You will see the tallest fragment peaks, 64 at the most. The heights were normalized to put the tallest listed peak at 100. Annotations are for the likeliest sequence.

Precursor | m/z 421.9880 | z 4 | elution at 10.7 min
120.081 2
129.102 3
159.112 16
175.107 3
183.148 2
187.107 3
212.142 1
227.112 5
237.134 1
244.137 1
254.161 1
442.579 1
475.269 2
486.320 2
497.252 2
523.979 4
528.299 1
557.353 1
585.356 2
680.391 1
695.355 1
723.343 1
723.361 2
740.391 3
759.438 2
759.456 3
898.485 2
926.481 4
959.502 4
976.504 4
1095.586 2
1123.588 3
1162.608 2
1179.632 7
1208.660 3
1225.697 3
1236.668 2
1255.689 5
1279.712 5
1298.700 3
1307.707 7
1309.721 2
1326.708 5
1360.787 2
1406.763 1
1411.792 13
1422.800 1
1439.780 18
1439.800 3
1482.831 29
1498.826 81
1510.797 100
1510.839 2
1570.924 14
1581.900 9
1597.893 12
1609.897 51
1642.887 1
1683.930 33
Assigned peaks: 120.081 (immonium F), 159.112 (a2), 175.107 (y2), 187.107 (b2), 254.161 (int RP), 759.456 (y7), 898.485 (a9), 926.481 (b9), 1162.608 (b11-NH3), 1179.632 (b11), 1255.689 (y12), 1298.700 (a12), 1326.708 (b12), 1411.792 (y13), 1439.780 (b13), 1482.831 (a14), 1498.826 (y14), 1510.839 (b14), 1581.900 (a15), 1597.893 (y15), 1609.897 (b15)
Likeliest peptide: SVSRPGRGEPRFIAVG, very high, 99%
Mods: none
Error: +3.6 ppm
Cleavages seen: 10 of 15
Measured neutral mass: 1683.923 Da

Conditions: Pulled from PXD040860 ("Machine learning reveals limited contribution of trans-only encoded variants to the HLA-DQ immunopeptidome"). The material is from Homo sapiens. Protease treatment was omitted before the peptides were measured. The mass spectrometer used for acquisition was TripleTOF 5600.